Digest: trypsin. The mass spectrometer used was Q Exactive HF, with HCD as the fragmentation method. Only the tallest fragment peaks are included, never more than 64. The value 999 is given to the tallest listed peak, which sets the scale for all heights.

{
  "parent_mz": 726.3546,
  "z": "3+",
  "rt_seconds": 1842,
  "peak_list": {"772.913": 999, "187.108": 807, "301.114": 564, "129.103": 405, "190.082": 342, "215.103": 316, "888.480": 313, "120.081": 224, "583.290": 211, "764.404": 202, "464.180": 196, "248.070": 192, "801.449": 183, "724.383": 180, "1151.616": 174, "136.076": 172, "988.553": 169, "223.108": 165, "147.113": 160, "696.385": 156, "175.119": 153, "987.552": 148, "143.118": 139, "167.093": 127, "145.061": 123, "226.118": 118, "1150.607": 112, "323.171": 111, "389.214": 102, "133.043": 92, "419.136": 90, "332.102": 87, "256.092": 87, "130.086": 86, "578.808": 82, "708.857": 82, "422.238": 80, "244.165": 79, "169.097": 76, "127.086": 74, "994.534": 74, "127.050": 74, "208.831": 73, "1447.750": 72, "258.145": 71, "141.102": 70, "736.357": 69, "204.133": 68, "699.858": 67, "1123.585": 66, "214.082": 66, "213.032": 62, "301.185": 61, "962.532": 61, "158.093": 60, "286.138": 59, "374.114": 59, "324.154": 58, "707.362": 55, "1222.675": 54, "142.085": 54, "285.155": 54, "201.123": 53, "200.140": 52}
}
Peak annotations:
mz,ion
147.113,y1
389.214,y3
583.290,y4
696.385,y5
994.534,y8
1123.585,y9
1222.675,y10
1447.750,y12
724.383,y12^2+
772.913,y13^2+
215.103,b2
129.103,y1-H2O
130.086,y1-NH3
258.145,y2-NH3
764.404,y13-NH3^2+
187.108,a2
323.171,internal PPQ
332.102,internal C(cam)GN
419.136,internal SC(cam)GN
422.238,internal PPQV
133.043,Imm-C(cam)
Rank 1: DVSC(cam)GNPPQVENAIIH(cam)NQK (90%)
Calculated mass: 2176.0331 Da
Error: +4.1 ppm
Explained intensity: 46%
Cleavages seen: 10 of 18
Observed mass: 2176.042 Da